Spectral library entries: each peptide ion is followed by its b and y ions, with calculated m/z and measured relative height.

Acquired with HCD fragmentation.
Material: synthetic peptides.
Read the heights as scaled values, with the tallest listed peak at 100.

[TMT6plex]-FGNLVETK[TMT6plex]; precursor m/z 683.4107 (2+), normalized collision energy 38
376.276	63	y1
377.239	56	b1
434.260	33	b2
477.323	94	y2
548.303	94	b3
606.366	78	y3
661.387	100	b4
705.434	56	y4
760.456	64	b5
818.518	23	y5
889.498	50	b6
932.561	12	y6
989.583	45	y7
990.546	16	b7

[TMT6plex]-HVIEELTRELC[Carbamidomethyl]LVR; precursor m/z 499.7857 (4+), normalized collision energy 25
175.119	2	y1
184.118	1	b1^2
233.652	8	b2^2
290.194	13	b3^2
354.716	14	b4^2
367.229	23	b1
387.271	2	y3
419.237	8	b5^2
466.298	40	b2
473.269	2	y7^2
510.948	4	y12^3
523.792	12	y8^2
547.302	3	y4
579.382	6	b3
580.334	17	y9^2
644.856	33	y10^2
668.875	1	b9^2
708.424	2	b4
709.377	100	y11^2
725.417	1	b10^2
765.919	16	y12^2
805.432	1	b11^2
837.467	2	b5

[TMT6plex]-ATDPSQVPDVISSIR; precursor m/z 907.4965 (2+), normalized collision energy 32
175.119	10	y1
288.203	1	y2
301.207	38	b1
375.235	1	y3
402.255	7	b2
462.267	3	y4
517.282	100	b3
575.351	2	y5
614.335	1	b4
674.420	24	y6
701.367	2	b5
829.425	9	b6
886.499	17	y8
928.494	15	b7
985.568	4	y9
1113.626	1	y10
1140.573	8	b9
1200.658	1	y11
1239.642	2	b10
1297.711	51	y12
1352.726	1	b11
1412.738	2	y13
1639.874	2	b14

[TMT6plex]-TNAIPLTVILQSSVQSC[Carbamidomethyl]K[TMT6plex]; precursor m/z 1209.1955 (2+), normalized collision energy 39
331.218	8	b1
376.276	12	y1
445.261	24	b2
516.298	100	b3
536.306	9	y2
623.338	17	y3
629.382	74	b4
726.435	2	b5
751.397	16	y4
839.519	5	b6
850.465	4	y5
937.497	8	y6
940.567	5	b7
1024.529	14	y7
1039.635	4	b8
1152.588	6	y8
1265.672	10	y9
1378.756	6	y10
1477.825	3	y11
1578.872	2	y12
1789.009	7	y14

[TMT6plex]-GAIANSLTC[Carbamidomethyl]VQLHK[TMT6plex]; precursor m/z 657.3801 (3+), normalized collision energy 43
257.171	29	y2^2
287.192	8	b1
313.713	2	y3^2
358.229	34	b2
376.276	100	y1
471.313	57	b3
507.292	1	y6^2
513.335	73	y2
542.350	48	b4
626.419	21	y3
656.393	52	b5
657.874	4	y9^2
743.425	52	b6
754.477	11	y4
853.546	4	y5
856.509	13	b7
957.557	7	b8
1013.576	3	y6
1114.624	2	y7
1117.587	4	b9